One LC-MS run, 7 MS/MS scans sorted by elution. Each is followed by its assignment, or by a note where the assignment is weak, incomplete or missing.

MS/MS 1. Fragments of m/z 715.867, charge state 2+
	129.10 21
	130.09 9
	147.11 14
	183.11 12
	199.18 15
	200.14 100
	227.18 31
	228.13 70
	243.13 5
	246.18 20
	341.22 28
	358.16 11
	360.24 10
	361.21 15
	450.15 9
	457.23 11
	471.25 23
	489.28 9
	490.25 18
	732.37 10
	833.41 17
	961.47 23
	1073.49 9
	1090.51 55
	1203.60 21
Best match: NLIEQTNEE[+57.0215]RK [tentative, 55%]; alternatively none of these [tentative, 45%]
Fragment ions: {"a2": 200.14, "b2": 228.13, "y8": 1090.51, "internal-LI": 227.18, "b3": 341.22, "y7": 961.47, "y1-H2O": 129.10, "y9": 1203.60, "y6": 833.41, "internal-LI-CO": 199.18, "y1": 147.11, "y5": 732.37, "y3": 489.28, "y8-NH3": 1073.49, "y1-NH3": 130.09, "internal-IE": 243.13}

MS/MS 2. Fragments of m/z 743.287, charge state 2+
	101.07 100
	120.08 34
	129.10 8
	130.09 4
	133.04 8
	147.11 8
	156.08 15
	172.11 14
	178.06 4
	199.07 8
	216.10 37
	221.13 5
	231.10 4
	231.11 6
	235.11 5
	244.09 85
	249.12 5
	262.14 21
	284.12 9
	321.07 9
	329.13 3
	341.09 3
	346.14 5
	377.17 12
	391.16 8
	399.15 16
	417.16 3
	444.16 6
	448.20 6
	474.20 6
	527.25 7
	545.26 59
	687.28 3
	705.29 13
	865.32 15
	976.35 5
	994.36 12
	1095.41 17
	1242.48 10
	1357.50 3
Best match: [+57.0215]-ADFTEC[+57.0215]C[+57.0215]PADDK [good, 85%]; alternatively none of these [speculative, 15%]
Matched intensity: 90%; Bonds covered: 11 of 11; From protein: Albumin (ALB, P35747); Organism: Equus caballus
Fragment ions: {"a1": 101.07, "b2": 244.09, "y5": 545.26, "a2": 216.10, "Imm-F": 120.08, "y2": 262.14, "y9": 1095.41, "internal-PADD": 399.15, "y7": 865.32, "y6": 705.29, "y8": 994.36, "y3": 377.17, "y10": 1242.48, "internal-C[+57.0215]C[+57.0215]": 321.07, "internal-PAD": 284.12, "y1": 147.11, "y1-H2O": 129.10, "b3": 391.16, "Imm-C(cam)": 133.04, "y5-H2O": 527.25, "internal-C[+57.0215]PAD": 444.16, "y4": 448.20, "b4-H2O": 474.20, "internal-FT-H2O": 231.11, "internal-FT-CO": 221.13, "internal-FT": 249.12, "y8-H2O": 976.35, "y1-NH3": 130.09, "internal-TE": 231.10, "internal-C[+57.0215]PA": 329.13, "y11": 1357.50, "y6-H2O": 687.28}

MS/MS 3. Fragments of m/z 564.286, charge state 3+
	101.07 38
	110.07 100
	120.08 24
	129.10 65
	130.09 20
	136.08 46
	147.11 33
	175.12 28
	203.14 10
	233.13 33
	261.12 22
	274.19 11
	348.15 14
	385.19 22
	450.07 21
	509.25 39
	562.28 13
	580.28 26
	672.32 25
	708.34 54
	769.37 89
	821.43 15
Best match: GGHGVTAQLTPYSSSTK [good, 90%]
Matched intensity: 87%; Bonds covered: 7 of 16; From protein: Prothrombin (F2, F7BFJ1); Organism: Equus caballus; Specificity: one end was not made by the enzyme
Fragment ions: {"Imm-H": 110.07, "y7": 769.37, "y1-H2O": 129.10, "b8": 708.34, "Imm-Y": 136.08, "b6": 509.25, "Imm-Q": 101.07, "y1": 147.11, "internal-PY-CO": 233.13, "b7": 580.28, "y6": 672.32, "internal-PY": 261.12, "y7^2": 385.19, "y1-NH3": 130.09, "b9": 821.43, "internal-PYS": 348.15, "b7-H2O": 562.28}

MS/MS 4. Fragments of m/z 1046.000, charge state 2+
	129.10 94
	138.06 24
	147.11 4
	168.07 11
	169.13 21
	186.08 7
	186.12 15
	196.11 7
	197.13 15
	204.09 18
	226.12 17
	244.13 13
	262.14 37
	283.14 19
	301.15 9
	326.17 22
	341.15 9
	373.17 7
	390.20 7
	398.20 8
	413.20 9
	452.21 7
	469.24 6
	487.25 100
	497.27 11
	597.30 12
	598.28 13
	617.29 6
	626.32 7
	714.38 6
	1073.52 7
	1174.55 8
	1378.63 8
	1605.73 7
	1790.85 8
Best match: DGKPVESGFTTEEVQPQN[+0.9840]K [fair, 80%]; alternatively DGKPVESGFTTEEVQPQ[+0.9840]NK [speculative, 15%]
From protein: Ig mu chain C region (IGHM, A0A3Q2H908); Organism: Equus caballus
Fragment ions, taking the likeliest candidate: {"y4": 487.25, "y1-H2O": 129.10, "y2": 262.14, "internal-PVE": 326.17, "internal-PV-CO": 169.13, "b3-H2O": 283.14, "internal-QP": 226.12, "internal-PV": 197.13, "internal-GK": 186.12, "y2-H2O": 244.13, "y5-NH3": 598.28, "b5": 497.27, "b3": 301.15, "internal-PVES": 413.20, "internal-PQN[+0.9840]": 341.15, "b4": 398.20, "y10": 1174.55, "y16": 1790.85, "y3": 390.20, "y3-NH3": 373.17, "y9": 1073.52, "b6": 626.32, "y6": 714.38, "y4-H2O": 469.24, "internal-PVESGF": 617.29, "y1": 147.11}

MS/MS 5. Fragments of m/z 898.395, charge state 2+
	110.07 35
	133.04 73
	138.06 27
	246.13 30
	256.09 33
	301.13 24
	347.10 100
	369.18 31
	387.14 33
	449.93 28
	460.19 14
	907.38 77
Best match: GEC[+57.0215]LITQSPPYYHC[+57.0215]A [good, 90%]
Matched intensity: 70%; Bonds covered: 4 of 14; From protein: Hyaluronan binding protein 2 (HABP2, F6VZ73); Organism: Equus caballus; Specificity: one end was not made by the enzyme
Fragment ions: {"b3": 347.10, "y7": 907.38, "Imm-C(cam)": 133.04, "Imm-H": 110.07, "y3": 387.14, "internal-YH": 301.13, "b4": 460.19}

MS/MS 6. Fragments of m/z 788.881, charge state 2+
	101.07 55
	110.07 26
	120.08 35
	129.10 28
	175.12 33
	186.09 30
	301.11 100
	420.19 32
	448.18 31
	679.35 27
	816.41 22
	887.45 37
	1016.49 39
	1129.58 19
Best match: [+57.0215]-AGDFLEAHYNNLR [fair, 70%]; alternatively none of these [speculative, 30%]
Fragment ions: {"b3": 301.11, "a1": 101.07, "y8": 1016.49, "y7": 887.45, "Imm-F": 120.08, "y1": 175.12, "a4": 420.19, "b4": 448.18, "b2": 186.09, "y5": 679.35, "Imm-H": 110.07, "y6": 816.41, "y9": 1129.58}

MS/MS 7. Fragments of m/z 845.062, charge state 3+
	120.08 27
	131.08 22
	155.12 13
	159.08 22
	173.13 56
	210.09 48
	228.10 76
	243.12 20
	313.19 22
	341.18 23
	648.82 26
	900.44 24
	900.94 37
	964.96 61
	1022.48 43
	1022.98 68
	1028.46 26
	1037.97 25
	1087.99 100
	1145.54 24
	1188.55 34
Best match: no reliable match

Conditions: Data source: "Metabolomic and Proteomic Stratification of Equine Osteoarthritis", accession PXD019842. The sample analysed here came from Equus caballus. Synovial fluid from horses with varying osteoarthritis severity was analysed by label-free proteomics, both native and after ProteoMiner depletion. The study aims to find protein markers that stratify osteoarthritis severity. The proteins were cleaved with trypsin. MS instrument: Q Exactive.